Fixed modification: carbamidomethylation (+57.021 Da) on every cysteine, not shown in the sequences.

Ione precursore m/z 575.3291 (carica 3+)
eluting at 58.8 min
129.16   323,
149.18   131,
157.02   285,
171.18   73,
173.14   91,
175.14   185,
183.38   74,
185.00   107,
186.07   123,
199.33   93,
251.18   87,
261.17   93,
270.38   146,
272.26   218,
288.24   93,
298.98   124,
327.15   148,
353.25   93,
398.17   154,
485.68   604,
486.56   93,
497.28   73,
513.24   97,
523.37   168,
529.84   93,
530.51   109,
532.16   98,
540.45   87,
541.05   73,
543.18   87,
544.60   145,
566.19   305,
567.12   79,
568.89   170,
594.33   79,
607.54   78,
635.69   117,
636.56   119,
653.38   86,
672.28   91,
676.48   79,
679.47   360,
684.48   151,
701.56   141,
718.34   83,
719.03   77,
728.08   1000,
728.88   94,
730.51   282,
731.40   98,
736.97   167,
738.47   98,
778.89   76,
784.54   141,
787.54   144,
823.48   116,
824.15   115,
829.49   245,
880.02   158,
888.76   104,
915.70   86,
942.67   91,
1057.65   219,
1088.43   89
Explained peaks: 175.14 y1+ +R, 530.51 y4+ +QVK, 730.51 y6+ +AE, 829.49 y7+ +V, 942.67 y8+ +I, 1057.65 y9+ +D, 607.54 y11++ +GV, 679.47 y13++ +SG, 728.08 y14++ +P, 485.68 y14+++, 784.54 y15++ +L, 719.03 y14-H2O++, 129.16 a2+, 731.40 y6+ isotope
Possible sequences:
  GVLPSGGVDIVAEQVKR | very high
Monoisotopic mass: 1722.9628 Da | Precursor error: +1.5 ppm | Explained intensity: 39% | Backbone bonds with an ion: 10 of 16 | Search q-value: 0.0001 | Order taken from the database: G1-V2, S5-G6, G7-V8, A12-E13, Q14-K16

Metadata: Sample: Methylorubrum extorquens PA1. The sample: strain: PA1; material: bacterial cells; setting: in planta (Arabidopsis thaliana phyllosphere). Digestion enzyme: trypsin. Mass spectrometer: Orbitrap Fusion. Fragmentation method: HCD. Expect fragment mass errors of up to 0.5 m/z.